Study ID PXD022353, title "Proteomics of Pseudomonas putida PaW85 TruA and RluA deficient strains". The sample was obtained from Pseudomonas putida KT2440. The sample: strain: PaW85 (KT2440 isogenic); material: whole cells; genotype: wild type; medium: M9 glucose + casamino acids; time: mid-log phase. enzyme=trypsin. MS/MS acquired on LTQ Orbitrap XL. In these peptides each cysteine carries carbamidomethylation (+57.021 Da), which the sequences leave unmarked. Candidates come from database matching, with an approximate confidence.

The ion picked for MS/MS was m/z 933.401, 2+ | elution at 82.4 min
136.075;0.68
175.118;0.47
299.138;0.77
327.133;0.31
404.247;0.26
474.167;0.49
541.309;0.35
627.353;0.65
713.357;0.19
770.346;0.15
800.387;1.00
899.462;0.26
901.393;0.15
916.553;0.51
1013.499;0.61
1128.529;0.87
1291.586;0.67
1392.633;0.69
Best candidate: YYM[Oxidation]TYDNVSGDHSGLK
Reliability: likely, 75%
Could also be: YYM[Oxidation]TYDNVSGDHSGIK (long shot, 25%)
Observed mass: 1864.787 Da
Annotated peaks (first sequence): 136.075 -> Imm-Y, 299.138 -> a2, 327.133 -> b2, 404.247 -> y4, 474.167 -> b3, 541.309 -> y5, 713.357 -> y7, 770.346 -> y14++, 800.387 -> y8, 899.462 -> y9, 1013.499 -> y10, 1128.529 -> y11, 1291.586 -> y12, 1392.633 -> y13